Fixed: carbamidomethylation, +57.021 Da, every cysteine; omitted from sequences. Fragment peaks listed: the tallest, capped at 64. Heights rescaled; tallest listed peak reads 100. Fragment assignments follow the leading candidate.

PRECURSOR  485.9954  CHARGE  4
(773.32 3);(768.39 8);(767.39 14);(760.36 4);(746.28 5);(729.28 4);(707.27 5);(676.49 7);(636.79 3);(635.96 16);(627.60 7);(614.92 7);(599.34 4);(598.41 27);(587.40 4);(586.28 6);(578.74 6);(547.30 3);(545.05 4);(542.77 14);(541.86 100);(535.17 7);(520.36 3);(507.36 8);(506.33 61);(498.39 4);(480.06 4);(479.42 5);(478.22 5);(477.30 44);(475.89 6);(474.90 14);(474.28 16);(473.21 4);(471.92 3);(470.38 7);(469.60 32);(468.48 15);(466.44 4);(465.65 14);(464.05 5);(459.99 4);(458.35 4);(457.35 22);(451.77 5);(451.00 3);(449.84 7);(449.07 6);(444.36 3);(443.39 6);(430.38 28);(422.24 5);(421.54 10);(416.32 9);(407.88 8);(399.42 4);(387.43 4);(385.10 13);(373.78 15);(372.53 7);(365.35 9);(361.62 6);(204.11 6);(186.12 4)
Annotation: 373.78 is b6++ | 430.38 is b7++ | 465.65 is b8++ | 469.60 is y13+++ | 506.33 is y9++ | 535.17 is b4 | 541.86 is y10++ | 598.41 is y11++ | 746.28 is b6
Sequence: YKENPNIANESVHAQAR
Probability: 99%
PTMs: none | Elemental formula: C82H129N27O28 | Theoretical neutral mass: 1939.9500 Da | Error: +1.3 ppm | Bond coverage: 4 of 16 | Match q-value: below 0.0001

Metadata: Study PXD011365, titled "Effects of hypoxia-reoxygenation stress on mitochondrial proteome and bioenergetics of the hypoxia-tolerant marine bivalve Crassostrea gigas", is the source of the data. Derived from Magallana gigas. Experimental condition: material: gill mitochondria; extract: phosphoprotein-enriched mitochondrial proteins. Digestion: trypsin. Fragment masses are of low resolution, good to about 0.5 m/z.